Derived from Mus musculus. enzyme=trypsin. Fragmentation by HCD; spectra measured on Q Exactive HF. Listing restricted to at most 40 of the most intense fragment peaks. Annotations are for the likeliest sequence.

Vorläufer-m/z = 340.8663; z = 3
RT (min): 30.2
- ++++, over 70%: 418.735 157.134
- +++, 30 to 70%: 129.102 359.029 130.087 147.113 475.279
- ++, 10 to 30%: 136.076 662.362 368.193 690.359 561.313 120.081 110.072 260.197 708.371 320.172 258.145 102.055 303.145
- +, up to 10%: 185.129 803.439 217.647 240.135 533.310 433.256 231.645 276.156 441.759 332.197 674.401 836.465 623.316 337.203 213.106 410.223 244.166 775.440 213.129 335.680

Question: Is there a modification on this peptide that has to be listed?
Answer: No, there is none to report.

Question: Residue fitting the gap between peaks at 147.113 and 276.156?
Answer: A difference of 129.043 is observed; it matches glutamate (E), residue mass 129.043.

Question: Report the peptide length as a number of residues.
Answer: Number of residues: 8.

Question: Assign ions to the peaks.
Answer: Imm-E at 102.055, y1-18 at 129.102, y1-17 at 130.087, Imm-Y at 136.076, y1 at 147.113, a2 at 157.134, b2 at 185.129, y2-18 at 258.145, y2 at 276.156, int(YR) at 320.172, y5(2+) at 337.203, y6-17(2+) at 410.223, y6(2+) at 418.735, int(LYR) at 433.256, y7(2+) at 475.279, int(YRIQ) at 561.313, y6 at 836.465

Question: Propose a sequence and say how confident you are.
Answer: ALYRIQEK [98%]

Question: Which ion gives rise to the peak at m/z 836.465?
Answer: The ion y6 accounts for m/z 836.465: the last 6 residues (YRIQEK), charge 1+.

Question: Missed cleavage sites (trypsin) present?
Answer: The missed-cleavage count is 1, with no cut after R4.

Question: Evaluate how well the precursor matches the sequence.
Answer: Against the calculated m/z of 340.8661, the error is +0.7 ppm.